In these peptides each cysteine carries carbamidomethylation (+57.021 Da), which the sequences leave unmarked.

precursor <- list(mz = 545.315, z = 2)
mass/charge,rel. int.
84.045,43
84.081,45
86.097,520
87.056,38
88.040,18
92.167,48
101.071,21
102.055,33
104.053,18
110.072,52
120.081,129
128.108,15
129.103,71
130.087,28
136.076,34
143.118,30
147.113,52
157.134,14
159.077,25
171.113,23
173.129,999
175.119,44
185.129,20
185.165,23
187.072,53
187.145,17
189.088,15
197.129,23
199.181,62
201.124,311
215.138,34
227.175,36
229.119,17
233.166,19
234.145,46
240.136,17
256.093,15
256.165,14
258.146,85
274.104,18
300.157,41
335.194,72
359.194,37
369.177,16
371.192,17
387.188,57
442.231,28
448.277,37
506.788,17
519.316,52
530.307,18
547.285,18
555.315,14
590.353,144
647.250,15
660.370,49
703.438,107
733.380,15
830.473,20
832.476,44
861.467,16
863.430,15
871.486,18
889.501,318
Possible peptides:
  SLGEIAALTSK (99%)
Modified residues: none
Molecular formula: C47H84N12O17
Calculated mass: 1088.6077 Da
Bond coverage: 9 of 10
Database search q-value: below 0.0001
Source protein: Vinculin (Vcl, Q64727)
Protein's organism: Mus musculus
Neutral mass: 1088.615 Da
Peak identities: 147.11 -> y1, 234.15 -> y2, 335.19 -> y3, 448.28 -> y4, 519.32 -> y5, 590.35 -> y6, 703.44 -> y7, 832.48 -> y8, 889.50 -> y9, 201.12 -> b2, 258.15 -> b3, 387.19 -> b4, 129.10 -> y1-H2O, 130.09 -> y1-NH3, 871.49 -> y9-H2O, 240.14 -> b3-H2O, 369.18 -> b4-H2O, 173.13 -> a2, 359.19 -> a4, 143.12 -> internal-LG-CO, 157.13 -> internal-IA-CO, 159.08 -> internal-GE-CO, 171.11 -> internal-LG, 185.13 -> internal-IA, 187.07 -> internal-GE, 187.15 -> internal-LT-CO, 189.09 -> internal-TS, 197.13 -> internal-LT-H2O, 215.14 -> internal-LT, 256.17 -> internal-IAA, 300.16 -> internal-LGE, 371.19 -> internal-GEIA, 84.05 -> immonium E-H2O, 84.08 -> immonium K-NH3, 86.10 -> immonium L/I, 102.06 -> immonium E

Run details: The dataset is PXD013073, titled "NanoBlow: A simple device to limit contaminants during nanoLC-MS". Sample origin: Mus musculus. Proteins were cut into peptides with trypsin. Fragmentation was carried out by HCD, with Q Exactive as the instrument.